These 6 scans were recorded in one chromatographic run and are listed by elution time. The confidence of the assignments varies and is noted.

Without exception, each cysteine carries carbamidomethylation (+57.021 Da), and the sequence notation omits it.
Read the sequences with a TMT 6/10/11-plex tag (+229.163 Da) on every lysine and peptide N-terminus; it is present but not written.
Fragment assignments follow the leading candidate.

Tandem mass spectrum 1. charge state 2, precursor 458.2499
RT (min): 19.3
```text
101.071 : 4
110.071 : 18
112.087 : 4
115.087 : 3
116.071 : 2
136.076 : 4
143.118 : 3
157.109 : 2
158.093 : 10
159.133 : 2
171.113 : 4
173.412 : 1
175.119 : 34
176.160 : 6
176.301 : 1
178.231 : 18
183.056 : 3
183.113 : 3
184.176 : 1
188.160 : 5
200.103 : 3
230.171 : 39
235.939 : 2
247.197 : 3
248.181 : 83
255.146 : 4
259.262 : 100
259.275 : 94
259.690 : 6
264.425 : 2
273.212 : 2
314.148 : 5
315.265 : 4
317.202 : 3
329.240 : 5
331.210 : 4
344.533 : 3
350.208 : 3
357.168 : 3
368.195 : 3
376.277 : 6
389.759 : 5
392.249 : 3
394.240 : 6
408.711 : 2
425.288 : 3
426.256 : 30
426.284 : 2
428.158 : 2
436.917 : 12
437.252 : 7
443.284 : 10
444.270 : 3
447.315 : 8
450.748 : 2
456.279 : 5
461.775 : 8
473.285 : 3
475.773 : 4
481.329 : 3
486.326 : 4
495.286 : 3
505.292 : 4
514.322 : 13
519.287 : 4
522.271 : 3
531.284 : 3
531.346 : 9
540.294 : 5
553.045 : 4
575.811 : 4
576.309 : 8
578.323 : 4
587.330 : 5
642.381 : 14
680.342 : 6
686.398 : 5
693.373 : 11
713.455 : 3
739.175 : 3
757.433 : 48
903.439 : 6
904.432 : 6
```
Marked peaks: -
Suggested sequence: no reliable match

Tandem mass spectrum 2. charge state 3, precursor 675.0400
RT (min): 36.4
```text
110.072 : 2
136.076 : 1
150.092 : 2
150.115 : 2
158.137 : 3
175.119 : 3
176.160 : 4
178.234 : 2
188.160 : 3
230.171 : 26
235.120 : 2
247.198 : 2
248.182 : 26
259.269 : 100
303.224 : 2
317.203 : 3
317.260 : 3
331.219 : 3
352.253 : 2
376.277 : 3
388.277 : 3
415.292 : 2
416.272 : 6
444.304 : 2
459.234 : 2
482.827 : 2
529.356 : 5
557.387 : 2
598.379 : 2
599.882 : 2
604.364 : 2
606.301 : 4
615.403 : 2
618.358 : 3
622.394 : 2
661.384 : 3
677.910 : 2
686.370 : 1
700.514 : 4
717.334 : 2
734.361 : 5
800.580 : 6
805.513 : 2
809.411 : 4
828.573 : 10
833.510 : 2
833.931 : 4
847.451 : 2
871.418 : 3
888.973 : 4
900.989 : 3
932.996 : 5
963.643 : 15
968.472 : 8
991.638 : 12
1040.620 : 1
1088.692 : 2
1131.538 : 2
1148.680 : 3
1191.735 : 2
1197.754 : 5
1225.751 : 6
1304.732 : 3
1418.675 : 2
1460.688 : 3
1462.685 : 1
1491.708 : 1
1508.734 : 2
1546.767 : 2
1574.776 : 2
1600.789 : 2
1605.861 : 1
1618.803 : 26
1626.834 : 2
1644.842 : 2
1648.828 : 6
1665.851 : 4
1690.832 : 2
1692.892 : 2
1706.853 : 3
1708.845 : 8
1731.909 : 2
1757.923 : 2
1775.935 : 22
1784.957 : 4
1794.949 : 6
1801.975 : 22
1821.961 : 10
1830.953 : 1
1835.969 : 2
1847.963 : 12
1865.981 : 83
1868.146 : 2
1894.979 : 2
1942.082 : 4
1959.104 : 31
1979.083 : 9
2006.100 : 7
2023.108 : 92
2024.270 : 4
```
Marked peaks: -
Suggested sequence: unknown

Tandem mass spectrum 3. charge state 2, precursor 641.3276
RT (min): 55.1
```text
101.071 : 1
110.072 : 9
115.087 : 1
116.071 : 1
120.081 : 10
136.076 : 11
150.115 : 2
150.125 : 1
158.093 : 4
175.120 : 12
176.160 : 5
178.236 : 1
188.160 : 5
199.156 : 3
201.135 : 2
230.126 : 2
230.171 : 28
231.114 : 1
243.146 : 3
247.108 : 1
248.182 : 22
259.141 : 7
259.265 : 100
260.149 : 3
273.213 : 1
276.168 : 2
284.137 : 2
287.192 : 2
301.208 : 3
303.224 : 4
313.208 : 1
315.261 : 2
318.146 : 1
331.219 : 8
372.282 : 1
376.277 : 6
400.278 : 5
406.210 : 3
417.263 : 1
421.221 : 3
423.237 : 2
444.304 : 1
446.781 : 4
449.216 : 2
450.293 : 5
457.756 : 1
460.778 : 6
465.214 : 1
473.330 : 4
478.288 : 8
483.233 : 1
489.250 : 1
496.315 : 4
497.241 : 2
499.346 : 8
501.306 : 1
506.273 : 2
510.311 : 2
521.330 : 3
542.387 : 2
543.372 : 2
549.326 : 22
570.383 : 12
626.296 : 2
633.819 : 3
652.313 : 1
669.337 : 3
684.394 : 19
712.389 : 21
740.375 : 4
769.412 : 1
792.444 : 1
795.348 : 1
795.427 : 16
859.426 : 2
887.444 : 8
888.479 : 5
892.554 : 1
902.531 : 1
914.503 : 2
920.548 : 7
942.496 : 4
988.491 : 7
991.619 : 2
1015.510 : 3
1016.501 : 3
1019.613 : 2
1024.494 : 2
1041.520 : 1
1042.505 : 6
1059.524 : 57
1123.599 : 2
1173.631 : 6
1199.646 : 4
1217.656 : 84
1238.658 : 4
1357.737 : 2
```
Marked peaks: [(120.08, "imm. F"), (136.08, "imm. Y"), (158.09, "y1-NH3"), (175.12, "y1"), (230.17, "intact tag"), (259.14, "y2-NH3"), (276.17, "y2"), (303.22, "a1"), (331.22, "b1"), (406.21, "y3-NH3"), (423.24, "y3"), (450.29, "a2"), (478.29, "b2"), (506.27, "y4-CH4SO"), (521.33, "a3"), (549.33, "b3"), (669.34, "y5-CH4SO"), (684.39, "a4"), (712.39, "b4"), (740.38, "y6-CH4SO"), (795.43, "b5-CH4SO"), (859.43, "b5"), (887.44, "y7-CH4SO"), (942.50, "b6-CH4SO"), (988.49, "b6-H2O")]
Suggested sequence: TFAYM(+15.99)FTR
Reliability: very likely
Mods: oxidation on M5 | Elemental formula: C57[13C]4H89N12[15N]O15S | Calculated monoisotopic mass: 1280.6426 Da | Precursor error: -1.5 ppm | Protein match: Protein EcsB (ecsB, P55340)

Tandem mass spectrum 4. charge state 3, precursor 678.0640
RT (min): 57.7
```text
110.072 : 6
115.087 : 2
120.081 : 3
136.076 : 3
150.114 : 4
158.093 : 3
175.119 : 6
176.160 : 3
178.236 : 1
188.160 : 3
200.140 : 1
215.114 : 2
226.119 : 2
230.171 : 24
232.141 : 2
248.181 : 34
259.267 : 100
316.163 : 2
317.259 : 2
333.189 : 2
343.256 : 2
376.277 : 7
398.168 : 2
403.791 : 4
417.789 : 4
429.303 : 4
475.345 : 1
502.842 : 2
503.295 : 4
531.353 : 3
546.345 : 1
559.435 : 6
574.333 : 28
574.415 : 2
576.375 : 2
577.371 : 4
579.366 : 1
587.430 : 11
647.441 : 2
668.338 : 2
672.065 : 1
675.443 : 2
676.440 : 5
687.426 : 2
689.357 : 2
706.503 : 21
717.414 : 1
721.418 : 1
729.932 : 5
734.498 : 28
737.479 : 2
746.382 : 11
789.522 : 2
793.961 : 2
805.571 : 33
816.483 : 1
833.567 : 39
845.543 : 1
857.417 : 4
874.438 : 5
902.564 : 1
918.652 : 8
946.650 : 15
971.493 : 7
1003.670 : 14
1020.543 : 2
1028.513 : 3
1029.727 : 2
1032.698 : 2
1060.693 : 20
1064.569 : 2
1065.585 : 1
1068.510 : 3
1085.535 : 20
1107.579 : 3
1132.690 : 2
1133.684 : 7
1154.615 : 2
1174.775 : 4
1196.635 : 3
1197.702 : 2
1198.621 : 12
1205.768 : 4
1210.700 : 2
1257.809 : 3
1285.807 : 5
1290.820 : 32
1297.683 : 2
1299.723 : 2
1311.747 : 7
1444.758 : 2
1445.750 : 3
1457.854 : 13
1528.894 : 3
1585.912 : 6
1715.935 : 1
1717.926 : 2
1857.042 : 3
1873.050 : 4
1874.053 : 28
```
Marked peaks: -
Suggested sequence: none found

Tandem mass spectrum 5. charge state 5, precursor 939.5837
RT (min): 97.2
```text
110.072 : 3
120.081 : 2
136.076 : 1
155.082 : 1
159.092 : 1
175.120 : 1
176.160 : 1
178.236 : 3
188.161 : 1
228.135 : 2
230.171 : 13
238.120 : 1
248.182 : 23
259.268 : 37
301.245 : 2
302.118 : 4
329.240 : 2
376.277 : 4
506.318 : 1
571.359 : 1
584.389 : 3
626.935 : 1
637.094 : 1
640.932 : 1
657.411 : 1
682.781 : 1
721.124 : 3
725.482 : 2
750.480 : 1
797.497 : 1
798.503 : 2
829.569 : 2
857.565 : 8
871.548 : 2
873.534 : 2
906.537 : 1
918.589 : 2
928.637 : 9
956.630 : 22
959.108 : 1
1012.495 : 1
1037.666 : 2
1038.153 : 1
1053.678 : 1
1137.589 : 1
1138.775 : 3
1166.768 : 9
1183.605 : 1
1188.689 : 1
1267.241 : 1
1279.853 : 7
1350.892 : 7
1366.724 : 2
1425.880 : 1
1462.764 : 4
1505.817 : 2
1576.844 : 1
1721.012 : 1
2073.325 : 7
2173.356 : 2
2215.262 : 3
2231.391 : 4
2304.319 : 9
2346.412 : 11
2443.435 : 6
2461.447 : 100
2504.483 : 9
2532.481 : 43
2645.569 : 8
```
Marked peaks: -
Suggested sequence: unidentified

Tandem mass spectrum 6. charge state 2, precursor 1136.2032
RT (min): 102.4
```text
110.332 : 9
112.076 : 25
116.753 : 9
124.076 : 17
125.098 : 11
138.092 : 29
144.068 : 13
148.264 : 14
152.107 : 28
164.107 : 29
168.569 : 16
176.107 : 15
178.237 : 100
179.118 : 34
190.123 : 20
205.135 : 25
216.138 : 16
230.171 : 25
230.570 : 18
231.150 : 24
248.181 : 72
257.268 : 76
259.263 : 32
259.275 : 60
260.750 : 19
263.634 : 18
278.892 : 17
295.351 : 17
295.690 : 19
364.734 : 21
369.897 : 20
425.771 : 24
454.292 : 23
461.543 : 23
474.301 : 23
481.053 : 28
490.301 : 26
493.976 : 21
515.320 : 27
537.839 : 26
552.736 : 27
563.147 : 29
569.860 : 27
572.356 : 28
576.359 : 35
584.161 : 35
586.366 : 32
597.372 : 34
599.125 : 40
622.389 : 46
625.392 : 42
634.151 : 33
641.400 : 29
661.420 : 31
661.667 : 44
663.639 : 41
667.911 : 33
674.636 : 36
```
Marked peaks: -
Suggested sequence: unidentified

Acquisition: This one is from Bacillus subtilis PY79. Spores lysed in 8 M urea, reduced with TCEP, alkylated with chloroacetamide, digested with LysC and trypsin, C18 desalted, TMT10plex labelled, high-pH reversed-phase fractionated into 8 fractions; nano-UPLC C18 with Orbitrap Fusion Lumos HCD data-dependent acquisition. Sample conditions: strain: PY79; material: mature spores; extract: high pH reversed-phase peptide fraction; fraction: 7. Enzyme: trypsin.